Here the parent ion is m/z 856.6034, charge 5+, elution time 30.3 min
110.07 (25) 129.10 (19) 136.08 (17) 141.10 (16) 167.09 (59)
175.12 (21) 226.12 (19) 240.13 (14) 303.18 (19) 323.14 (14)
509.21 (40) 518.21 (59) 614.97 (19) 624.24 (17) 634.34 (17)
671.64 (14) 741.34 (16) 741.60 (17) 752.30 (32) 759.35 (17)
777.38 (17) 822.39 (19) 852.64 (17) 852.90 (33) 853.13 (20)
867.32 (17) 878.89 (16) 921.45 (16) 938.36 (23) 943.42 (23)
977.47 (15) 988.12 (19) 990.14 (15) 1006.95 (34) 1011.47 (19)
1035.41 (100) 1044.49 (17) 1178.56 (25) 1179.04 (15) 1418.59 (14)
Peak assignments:
y1	175.12
y4	509.21
y5	624.24
y6	752.30
y7	867.32
y8	938.36
y9	1035.41
y9^2+	518.21
b12	1418.59
b15^2+	878.89
b17^2+	1006.95
b17^3+	671.64
b27^3+	1011.47
b28^3+	1044.49
internal PQ	226.12
immonium H	110.07
immonium Y	136.08
Candidates:
#1 YN(deam)SC(cam)RPNM(ox)ALGHPQLQQVTSPSRPSHAVIPADQDC(cam)SSR (tentative, 55%)
#2 YNSC(cam)RPN(deam)M(ox)ALGHPQLQQVTSPSRPSHAVIPADQDC(cam)SSR (speculative, 25%)
Precursor neutral mass: 4277.981 Da

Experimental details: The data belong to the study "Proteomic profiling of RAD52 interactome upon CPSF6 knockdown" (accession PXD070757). Organism of origin: Homo sapiens. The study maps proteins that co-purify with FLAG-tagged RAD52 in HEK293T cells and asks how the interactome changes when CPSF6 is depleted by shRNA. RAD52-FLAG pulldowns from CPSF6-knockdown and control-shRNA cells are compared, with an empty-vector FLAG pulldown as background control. Proteins were cut into peptides with trypsin. Instrument: Q Exactive (fragmentation by HCD).